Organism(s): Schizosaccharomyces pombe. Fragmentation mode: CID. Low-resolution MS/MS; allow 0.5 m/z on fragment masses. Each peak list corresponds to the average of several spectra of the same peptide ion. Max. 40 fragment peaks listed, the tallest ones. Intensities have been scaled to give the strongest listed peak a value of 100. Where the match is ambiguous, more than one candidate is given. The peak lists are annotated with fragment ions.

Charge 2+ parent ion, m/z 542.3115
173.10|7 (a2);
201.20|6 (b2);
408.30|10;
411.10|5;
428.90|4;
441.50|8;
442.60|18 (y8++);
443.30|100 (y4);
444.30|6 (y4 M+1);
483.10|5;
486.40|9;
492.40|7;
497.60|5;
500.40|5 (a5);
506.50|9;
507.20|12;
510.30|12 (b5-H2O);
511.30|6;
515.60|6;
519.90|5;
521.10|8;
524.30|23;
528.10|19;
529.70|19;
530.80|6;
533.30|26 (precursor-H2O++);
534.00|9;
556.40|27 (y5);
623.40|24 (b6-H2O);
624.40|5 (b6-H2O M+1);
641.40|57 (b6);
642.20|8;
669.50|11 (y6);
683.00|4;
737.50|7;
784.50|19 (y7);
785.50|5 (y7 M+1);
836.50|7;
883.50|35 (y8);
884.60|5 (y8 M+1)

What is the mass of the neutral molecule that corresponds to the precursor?
1082.608 Da, calculated as (m/z − 1.00728) × 2.

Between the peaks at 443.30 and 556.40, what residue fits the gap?
A difference of 113.10 is observed; it matches leucine or isoleucine (L/I), residue mass 113.08.

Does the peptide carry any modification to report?
No, none.

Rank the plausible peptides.
TVVDLIPNGR
Confidence: very high, 99%